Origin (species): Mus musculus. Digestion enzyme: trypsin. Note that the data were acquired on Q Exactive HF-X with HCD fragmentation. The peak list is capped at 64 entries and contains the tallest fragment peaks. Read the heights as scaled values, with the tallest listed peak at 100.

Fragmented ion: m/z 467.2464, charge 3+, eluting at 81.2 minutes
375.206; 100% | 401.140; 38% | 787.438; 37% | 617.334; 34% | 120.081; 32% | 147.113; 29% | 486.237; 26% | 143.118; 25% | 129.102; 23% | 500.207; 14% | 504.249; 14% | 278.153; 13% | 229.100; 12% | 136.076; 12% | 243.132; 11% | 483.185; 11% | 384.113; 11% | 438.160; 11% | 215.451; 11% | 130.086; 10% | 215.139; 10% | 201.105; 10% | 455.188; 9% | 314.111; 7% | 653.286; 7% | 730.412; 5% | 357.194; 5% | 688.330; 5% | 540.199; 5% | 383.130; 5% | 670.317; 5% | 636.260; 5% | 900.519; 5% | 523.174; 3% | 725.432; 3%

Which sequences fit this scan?
1. DNNGVIGLLEPMK	0.99

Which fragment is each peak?
y1-H2O	129.102
y1-NH3	130.086
y1	147.113
internal-PM-CO	201.105
internal-LE-CO	215.139
internal-PM	229.100
internal-LE	243.132
y2	278.153
y6-NH3++	357.194
y3	375.206
b4-H2O	383.130
b4-NH3	384.113
b4	401.140
b5-NH3	483.185
y4-H2O	486.237
b5	500.207
y4	504.249
y5	617.334
b7-NH3	653.286
b7	670.317
y6	730.412
y7	787.438
y8	900.519

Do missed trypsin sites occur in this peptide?
No, none.

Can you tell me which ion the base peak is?
The peak at m/z 375.206 is y3: the last 3 residues (PMK), charge 1+.

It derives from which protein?
Regulator of chromosome condensation (Rcc1, Q8VE37), residues 148 to 160.